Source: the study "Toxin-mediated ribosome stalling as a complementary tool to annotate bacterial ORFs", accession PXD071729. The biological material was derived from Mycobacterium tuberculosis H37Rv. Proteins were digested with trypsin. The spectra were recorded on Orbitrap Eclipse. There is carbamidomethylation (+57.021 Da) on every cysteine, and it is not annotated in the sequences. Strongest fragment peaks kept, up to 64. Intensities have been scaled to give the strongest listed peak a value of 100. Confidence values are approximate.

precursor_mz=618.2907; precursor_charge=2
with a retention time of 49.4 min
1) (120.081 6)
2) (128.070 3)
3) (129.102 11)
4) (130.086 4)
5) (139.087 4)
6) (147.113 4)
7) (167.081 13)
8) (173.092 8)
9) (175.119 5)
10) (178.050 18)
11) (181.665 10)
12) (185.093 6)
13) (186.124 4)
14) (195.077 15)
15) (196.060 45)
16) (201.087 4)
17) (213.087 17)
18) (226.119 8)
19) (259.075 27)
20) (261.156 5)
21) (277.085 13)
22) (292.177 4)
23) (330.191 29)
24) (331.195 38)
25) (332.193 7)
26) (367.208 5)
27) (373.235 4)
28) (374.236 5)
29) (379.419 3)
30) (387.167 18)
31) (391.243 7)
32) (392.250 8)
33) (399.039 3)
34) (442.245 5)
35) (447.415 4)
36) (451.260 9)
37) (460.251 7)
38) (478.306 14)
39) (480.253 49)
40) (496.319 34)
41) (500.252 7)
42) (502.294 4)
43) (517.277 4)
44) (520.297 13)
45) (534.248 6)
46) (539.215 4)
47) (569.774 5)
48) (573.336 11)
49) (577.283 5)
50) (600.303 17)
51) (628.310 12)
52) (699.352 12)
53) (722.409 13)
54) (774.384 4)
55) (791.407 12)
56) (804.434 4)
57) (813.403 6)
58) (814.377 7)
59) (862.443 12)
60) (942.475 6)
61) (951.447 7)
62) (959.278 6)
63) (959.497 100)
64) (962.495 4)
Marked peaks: 129.10 is y1-H2O, 130.09 is y1-NH3, 147.11 is y1, 213.09 is b2-CH4SO, 259.08 is b2-H2O, 261.16 is y2, 277.09 is b2, 332.19 is y3, 387.17 is internal-PAW[+31.9898], 442.25 is y4-H2O, 460.25 is y4, 480.25 is y8(2+), 500.25 is internal-PAW[+31.9898]L, 573.34 is y5, 628.31 is internal-PAW[+31.9898]LQ, 774.38 is y6-NH3, 791.41 is y6, 862.44 is y7, 942.48 is y8-NH3, 959.50 is y8
Candidate sequences:
1) EM[+15.9949]PAW[+31.9898]LQANK	probable
Modifications: oxidation on M2 and dioxidation on W5; Elemental formula: C53H82N14O18S; Monoisotopic mass: 1234.5652 Da; Precursor error: +1.3 ppm; Backbone bonds with an ion: 8 of 9; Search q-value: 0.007; Stretches of unproven order: E1-M2